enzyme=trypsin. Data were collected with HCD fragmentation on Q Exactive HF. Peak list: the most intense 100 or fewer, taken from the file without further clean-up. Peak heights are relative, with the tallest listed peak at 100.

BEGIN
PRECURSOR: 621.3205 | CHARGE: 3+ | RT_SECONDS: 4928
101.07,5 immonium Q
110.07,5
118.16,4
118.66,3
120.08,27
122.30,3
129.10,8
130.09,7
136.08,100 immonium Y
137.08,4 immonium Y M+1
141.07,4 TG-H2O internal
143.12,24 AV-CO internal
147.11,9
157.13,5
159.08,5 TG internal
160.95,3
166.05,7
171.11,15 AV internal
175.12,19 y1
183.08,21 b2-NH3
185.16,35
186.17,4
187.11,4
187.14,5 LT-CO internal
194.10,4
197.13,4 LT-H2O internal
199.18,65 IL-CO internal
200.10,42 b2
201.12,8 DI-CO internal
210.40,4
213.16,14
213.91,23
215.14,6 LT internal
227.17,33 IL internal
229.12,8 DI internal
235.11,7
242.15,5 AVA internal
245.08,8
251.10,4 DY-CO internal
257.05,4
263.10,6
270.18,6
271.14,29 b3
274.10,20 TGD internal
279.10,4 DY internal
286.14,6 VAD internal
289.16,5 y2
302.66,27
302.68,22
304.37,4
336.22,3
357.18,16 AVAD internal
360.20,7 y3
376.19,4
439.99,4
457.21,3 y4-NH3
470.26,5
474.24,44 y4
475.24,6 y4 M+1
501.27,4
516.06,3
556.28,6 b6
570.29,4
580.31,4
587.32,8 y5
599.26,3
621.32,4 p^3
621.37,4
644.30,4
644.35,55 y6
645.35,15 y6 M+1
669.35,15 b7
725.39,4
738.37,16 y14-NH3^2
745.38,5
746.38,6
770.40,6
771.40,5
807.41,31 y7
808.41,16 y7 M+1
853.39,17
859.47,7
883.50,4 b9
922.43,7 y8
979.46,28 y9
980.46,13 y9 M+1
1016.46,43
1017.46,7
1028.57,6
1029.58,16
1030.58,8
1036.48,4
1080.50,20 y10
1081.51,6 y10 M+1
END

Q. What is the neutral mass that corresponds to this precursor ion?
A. The neutral mass is 1860.940 Da, from (m/z − 1.00728) × 3.

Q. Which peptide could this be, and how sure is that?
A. {"AQAVADILTGDYGINANR": 0.99}

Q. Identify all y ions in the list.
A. y1, y2, y3, y4, y5, y6, y7, y8, y9 and y10.

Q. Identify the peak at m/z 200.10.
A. Ion b2 is the peak at m/z 200.10: the first 2 residues (AQ), charge 1+.

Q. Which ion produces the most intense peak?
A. The peak at m/z 136.08 comes from immonium Y, that is, the immonium ion of tyrosine.